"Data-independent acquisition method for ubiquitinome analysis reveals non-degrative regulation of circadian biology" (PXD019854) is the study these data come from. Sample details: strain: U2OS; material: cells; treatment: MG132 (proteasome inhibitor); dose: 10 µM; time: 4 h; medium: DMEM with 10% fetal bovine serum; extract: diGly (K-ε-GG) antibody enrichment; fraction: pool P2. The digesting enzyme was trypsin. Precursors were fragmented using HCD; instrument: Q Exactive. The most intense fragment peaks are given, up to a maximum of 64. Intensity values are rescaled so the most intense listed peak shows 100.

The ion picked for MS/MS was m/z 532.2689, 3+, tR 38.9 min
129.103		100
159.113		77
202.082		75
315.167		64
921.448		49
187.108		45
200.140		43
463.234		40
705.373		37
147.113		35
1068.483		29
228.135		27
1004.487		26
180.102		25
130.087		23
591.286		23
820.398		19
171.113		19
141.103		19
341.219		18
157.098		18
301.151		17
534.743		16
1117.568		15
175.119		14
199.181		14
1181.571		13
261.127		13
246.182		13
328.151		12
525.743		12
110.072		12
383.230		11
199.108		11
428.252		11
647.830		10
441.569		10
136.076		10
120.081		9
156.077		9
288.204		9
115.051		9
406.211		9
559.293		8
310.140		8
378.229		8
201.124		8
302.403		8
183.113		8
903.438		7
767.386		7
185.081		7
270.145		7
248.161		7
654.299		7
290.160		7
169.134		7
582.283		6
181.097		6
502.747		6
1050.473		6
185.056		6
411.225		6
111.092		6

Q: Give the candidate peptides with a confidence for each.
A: VSNLLM(ox)TDK(gg)GC(cam)VK
P(correct): 0.99

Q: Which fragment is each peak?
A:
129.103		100 [y1-H2O]
159.113		77 [a2]
202.082		75 [internal SN]
315.167		64 [internal SNL]
921.448		49 [y7]
187.108		45 [b2]
200.140		43 [internal NL-CO]
463.234		40 [y4]
705.373		37 [y5]
147.113		35 [y1]
1068.483		29 [y8]
228.135		27 [internal NL]
1004.487		26 [y8-CH4SO]
180.102		25 [?]
130.087		23 [y1-NH3]
591.286		23 [y9^2+]
820.398		19 [y6]
171.113		19 [?]
141.103		19 [?]
341.219		18 [internal NLL]
157.098		18 [?]
301.151		17 [b3]
534.743		16 [y8^2+]
1117.568		15 [y9-CH4SO]
175.119		14 [?]
199.181		14 [?]
1181.571		13 [y9]
261.127		13 [internal LM(ox)]
246.182		13 [y2]
328.151		12 [?]
525.743		12 [y8-H2O^2+]
110.072		12 [?]
383.230		11 [?]
199.108		11 [?]
428.252		11 [internal SNLL]
647.830		10 [y10^2+]
441.569		10 [?]
136.076		10 [?]
120.081		9 [?]
156.077		9 [?]
288.204		9 [?]
115.051		9 [?]
406.211		9 [y3]
559.293		8 [?]
310.140		8 [?]
378.229		8 [?]
201.124		8 [?]
302.403		8 [?]
183.113		8 [?]
903.438		7 [y7-H2O]
767.386		7 [?]
185.081		7 [?]
270.145		7 [?]
248.161		7 [?]
654.299		7 [?]
290.160		7 [?]
169.134		7 [?]
582.283		6 [y9-H2O^2+]
181.097		6 [?]
502.747		6 [y8-CH4SO^2+]
1050.473		6 [y8-H2O]
185.056		6 [?]
411.225		6 [?]
111.092		6 [?]

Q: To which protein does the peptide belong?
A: Cyclin-dependent kinase 10 (CDK10, Q15131), residues 166 to 178.

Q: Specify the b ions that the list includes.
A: b2 and b3.

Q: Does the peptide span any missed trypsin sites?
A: No, none.